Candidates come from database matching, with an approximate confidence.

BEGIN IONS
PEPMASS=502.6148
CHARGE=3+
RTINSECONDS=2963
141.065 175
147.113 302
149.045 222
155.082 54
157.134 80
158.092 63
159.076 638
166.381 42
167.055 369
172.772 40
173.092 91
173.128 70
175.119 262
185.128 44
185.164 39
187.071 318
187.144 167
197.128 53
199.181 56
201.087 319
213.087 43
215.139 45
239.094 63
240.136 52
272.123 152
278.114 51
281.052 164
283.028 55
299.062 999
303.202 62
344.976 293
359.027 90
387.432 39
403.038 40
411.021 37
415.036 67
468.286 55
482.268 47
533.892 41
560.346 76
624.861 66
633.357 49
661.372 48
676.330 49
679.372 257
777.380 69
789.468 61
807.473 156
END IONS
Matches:
#1 DAAEAIKKYNVGVK (prob. 99%)
Modifications: none; Chemical formula: C67H112N18O21; Precursor error: -1.6 ppm; Intensity explained: 31%; From protein: isocitrate dehydrogenase (NADP(+)) (IDH1, A0A9L0TM63); Residues: 286-299; Taxon: Equus caballus; Observed mass: 1504.823 Da; Stretches of unproven order: D1-A2, A5-I6, Y9-V11, G12-V13
Interpreted peaks:
147.113: y1
159.076: a2
187.071: b2
272.123: int AAE
303.202: y3
468.286: y8++
560.346: y10++
624.861: y11++
679.372: y6
807.473: y7

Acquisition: The analysed material came from Equus caballus. Digestion of the proteins employed trypsin. Fragmentation used: HCD.